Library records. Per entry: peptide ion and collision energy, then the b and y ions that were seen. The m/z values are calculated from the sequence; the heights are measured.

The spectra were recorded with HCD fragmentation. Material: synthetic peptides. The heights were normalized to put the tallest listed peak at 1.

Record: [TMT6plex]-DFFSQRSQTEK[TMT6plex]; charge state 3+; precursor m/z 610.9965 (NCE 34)
345.197 ... 1.000 b1, 376.276 ... 1.000 y1, 492.266 ... 0.500 b2, 505.318 ... 0.500 y2,
606.366 ... 1.000 y3, 639.334 ... 0.500 b3, 743.896 ... 1.000 y10++, 821.457 ... 0.500 y5

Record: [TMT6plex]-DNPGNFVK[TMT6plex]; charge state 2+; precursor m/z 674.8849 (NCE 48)
345.197 ... 1.000 b1, 376.276 ... 0.390 y1, 459.240 ... 0.390 b2, 475.344 ... 0.160 y2,
556.293 ... 0.060 b3, 613.314 ... 0.100 b4, 622.413 ... 0.060 y3, 727.357 ... 0.170 b5,
736.456 ... 0.030 y4, 793.477 ... 0.020 y5, 874.426 ... 0.020 b6, 890.530 ... 0.030 y6

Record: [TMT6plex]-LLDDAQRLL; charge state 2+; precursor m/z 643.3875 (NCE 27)
245.186 ... 0.060 y2, 343.254 ... 0.240 b1, 401.287 ... 0.030 y3, 456.338 ... 0.120 b2,
521.298 ... 0.570 b7++, 571.365 ... 0.730 b3, 577.840 ... 0.360 b8++, 600.383 ... 1.000 y5,
686.392 ... 0.980 b4, 715.410 ... 0.560 y6, 757.429 ... 0.090 b5, 885.488 ... 0.050 b6,
943.521 ... 0.120 y8

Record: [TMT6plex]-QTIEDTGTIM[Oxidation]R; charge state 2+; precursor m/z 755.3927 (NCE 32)
175.119 ... 0.300 y1, 358.229 ... 0.330 b1, 459.276 ... 0.200 b2, 572.361 ... 0.120 b3,
694.355 ... 0.330 y6, 701.403 ... 0.480 b4, 816.430 ... 1.000 b5, 917.478 ... 0.110 b6,
974.499 ... 0.130 b7, 1075.547 ... 0.220 b8, 1152.557 ... 0.120 y10, 1188.631 ... 0.170 b9

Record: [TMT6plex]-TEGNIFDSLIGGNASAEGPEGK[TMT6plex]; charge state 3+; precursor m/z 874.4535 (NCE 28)
330.200 ... 0.200 y4++, 358.711 ... 0.100 y5++, 376.276 ... 0.120 y1, 423.232 ... 0.040 y6++,
433.297 ... 0.250 y2, 562.340 ... 0.050 y3, 594.807 ... 0.250 y10++, 631.325 ... 0.090 b4,
651.828 ... 0.080 y12++, 659.393 ... 0.510 y4, 708.370 ... 0.070 y13++, 716.414 ... 1.000 y5,
744.409 ... 0.290 b5, 845.457 ... 0.440 y6, 891.477 ... 0.110 b6, 916.494 ... 0.250 y7,
1003.526 ... 0.400 y8, 1006.504 ... 0.160 b7, 1074.563 ... 0.110 y9, 1093.536 ... 0.200 b8,
1188.606 ... 0.100 y10, 1206.620 ... 0.390 b9, 1245.627 ... 0.070 y11, 1302.649 ... 0.230 y12,
1319.704 ... 0.390 b10, 1376.726 ... 0.060 b11, 1415.733 ... 0.040 y13, 1433.747 ... 0.040 b12

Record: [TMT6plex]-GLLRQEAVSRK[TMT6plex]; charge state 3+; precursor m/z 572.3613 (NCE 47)
287.192 ... 0.360 b1, 310.208 ... 0.050 y3++, 335.234 ... 0.250 b4++, 376.276 ... 1.000 y1,
395.261 ... 0.250 y5++, 400.276 ... 0.650 b2, 463.785 ... 0.240 b6++, 499.303 ... 0.140 b7++,
513.360 ... 0.470 b3, 523.811 ... 0.060 y7++, 532.377 ... 0.030 y2, 548.837 ... 0.070 b8++,
592.353 ... 0.110 b9++, 601.862 ... 0.140 y8++, 619.409 ... 0.050 y3, 658.404 ... 0.110 y9++,
669.461 ... 0.130 b4, 670.404 ... 0.080 b10++, 718.477 ... 0.060 y4, 789.514 ... 0.100 y5,
918.557 ... 0.070 y6, 926.562 ... 0.080 b6, 997.599 ... 0.050 b7, 1046.616 ... 0.080 y7,
1183.700 ... 0.090 b9

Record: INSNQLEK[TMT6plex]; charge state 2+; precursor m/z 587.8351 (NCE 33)
228.134 ... 0.290 b2, 315.166 ... 0.080 b3, 373.734 ... 0.020 y4++, 376.276 ... 0.510 y1,
429.209 ... 0.070 b4, 430.756 ... 0.020 y5++, 474.272 ... 0.020 y6++, 505.318 ... 1.000 y2,
531.293 ... 0.040 y7++, 557.268 ... 0.100 b5, 618.402 ... 0.740 y3, 670.352 ... 0.020 b6,
746.461 ... 0.230 y4, 860.504 ... 0.150 y5, 947.536 ... 0.320 y6, 1061.579 ... 0.030 y7

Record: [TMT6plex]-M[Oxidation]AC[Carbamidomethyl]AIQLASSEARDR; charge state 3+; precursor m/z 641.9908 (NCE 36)
175.119 ... 1.000 y1, 223.627 ... 0.022 y3++, 259.146 ... 0.489 y4++, 290.146 ... 0.111 y2,
323.667 ... 0.044 y5++, 367.183 ... 0.067 y6++, 377.206 ... 0.078 b1, 410.699 ... 0.111 y7++,
446.218 ... 0.167 y8++, 448.243 ... 0.044 b2, 502.760 ... 0.144 y9++, 517.284 ... 0.144 y4,
566.789 ... 0.167 y10++, 608.273 ... 0.156 b3, 623.331 ... 0.078 y11++, 658.849 ... 0.133 y12++,
679.310 ... 0.700 b4, 733.359 ... 0.089 y6, 738.865 ... 0.156 y13++, 774.383 ... 0.567 y14++,
792.395 ... 0.378 b5, 820.391 ... 0.267 y7, 875.427 ... 0.322 b14++, 891.428 ... 0.256 y8,
920.453 ... 0.267 b6, 1004.512 ... 0.156 y9, 1033.537 ... 0.033 b7, 1104.574 ... 0.022 b8,
1132.571 ... 0.089 y10

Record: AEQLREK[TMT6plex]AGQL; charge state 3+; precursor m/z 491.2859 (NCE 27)
132.102 ... 0.146 y1, 201.087 ... 0.292 b2, 329.146 ... 0.124 b3, 515.814 ... 0.214 y7++,
542.819 ... 0.191 b7++, 572.356 ... 0.382 y8++, 578.338 ... 0.214 b8++, 606.849 ... 0.292 b9++,
636.385 ... 1.000 y9++, 670.878 ... 0.573 b10++, 700.907 ... 0.214 y10++